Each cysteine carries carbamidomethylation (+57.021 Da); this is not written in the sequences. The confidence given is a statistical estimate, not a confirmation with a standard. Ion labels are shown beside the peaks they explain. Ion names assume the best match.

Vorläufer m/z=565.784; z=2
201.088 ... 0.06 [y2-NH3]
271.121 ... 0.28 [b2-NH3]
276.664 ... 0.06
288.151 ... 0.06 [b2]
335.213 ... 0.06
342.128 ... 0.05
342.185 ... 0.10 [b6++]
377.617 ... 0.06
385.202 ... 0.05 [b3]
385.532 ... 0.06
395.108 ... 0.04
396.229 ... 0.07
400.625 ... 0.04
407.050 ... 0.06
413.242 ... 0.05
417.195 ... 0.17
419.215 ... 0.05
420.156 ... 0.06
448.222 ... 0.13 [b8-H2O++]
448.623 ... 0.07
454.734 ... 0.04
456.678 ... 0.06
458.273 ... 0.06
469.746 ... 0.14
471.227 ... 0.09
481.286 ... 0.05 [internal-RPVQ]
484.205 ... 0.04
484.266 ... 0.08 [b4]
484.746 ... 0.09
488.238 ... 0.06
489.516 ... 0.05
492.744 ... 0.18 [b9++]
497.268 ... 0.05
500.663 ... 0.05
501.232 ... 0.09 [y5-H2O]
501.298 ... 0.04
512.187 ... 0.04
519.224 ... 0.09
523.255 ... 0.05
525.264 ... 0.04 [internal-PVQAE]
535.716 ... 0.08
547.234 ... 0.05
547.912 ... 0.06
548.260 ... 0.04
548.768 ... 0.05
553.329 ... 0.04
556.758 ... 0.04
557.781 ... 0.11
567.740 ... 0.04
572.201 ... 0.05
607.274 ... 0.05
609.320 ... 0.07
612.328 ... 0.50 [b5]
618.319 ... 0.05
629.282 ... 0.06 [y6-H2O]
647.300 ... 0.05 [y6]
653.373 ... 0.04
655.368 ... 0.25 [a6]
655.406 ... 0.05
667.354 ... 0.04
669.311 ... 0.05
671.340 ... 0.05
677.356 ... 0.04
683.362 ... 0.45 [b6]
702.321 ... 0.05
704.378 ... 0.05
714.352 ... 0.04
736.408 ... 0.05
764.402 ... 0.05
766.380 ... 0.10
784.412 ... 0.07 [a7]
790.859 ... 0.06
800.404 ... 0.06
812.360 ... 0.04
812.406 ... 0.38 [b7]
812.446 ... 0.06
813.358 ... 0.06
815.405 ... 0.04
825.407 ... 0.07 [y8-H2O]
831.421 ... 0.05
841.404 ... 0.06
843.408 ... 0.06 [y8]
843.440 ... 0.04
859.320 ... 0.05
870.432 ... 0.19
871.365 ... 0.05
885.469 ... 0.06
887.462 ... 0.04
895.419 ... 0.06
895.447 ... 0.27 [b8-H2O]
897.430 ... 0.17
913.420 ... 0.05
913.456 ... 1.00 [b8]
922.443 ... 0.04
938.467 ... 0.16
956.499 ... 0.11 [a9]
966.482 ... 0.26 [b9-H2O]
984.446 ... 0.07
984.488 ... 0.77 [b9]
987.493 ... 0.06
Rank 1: MRPVQAETAQ (confident)
Matched intensity: 54%; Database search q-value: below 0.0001; Protein match: Cyclopropane fatty acid synthase-like protein (CCNA_02684, A0A0H3CCT6); Taxon: Caulobacter vibrioides; Measured neutral mass: 1129.553 Da; Order not fixed by the main ion series: M1-R2

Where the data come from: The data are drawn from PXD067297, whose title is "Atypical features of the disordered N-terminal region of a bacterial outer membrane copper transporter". Source species: Caulobacter vibrioides NA1000. Recorded for this sample: strain: NA1000; medium: PYE. The protease used was trypsin. Source instrument: timsTOF Pro.